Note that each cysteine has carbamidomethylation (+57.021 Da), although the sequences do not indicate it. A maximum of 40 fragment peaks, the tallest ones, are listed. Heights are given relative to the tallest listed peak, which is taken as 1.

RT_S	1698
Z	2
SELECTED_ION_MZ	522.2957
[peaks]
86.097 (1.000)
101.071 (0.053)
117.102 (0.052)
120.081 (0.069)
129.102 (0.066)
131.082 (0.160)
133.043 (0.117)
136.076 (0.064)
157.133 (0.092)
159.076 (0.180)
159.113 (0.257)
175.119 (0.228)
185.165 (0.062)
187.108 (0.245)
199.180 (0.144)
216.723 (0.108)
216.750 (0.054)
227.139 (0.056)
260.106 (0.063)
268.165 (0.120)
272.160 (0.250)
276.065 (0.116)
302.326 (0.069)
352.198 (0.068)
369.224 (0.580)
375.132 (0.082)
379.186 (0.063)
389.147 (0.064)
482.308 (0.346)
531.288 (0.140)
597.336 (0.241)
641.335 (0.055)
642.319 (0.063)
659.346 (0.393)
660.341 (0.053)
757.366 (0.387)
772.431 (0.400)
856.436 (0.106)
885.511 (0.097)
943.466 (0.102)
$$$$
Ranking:
1. SAIIQNLER	0.99
Formula: C44H78N14O15; Theoretical neutral mass: 1042.5771 Da; Error: -0.2 ppm; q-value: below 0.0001; Taxon: Giardia duodenalis; Observed mass: 1042.577 Da
Fragment ions:
175.12 y1
531.29 y4
659.35 y5
772.43 y6
885.51 y7
159.08 b2
272.16 b3
641.34 y5-H2O
642.32 y5-NH3
131.08 a2
86.10 immonium L/I
101.07 immonium Q
Likely co-fragmented peptide: VSVCDIPPR (2+), giving b2 187.11, y3 369.22, y4 482.31, y5 597.34, y6 757.37, y7 856.44, y8 943.47

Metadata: Biological source: Giardia duodenalis assemblage B. Conditions of this sample: strain: WBC6; material: trophozoites; genotype: wild type (untransfected); medium: modified TYI-S-33. Proteolytic enzyme: trypsin. Instrument: Q Exactive HF; fragmentation: HCD.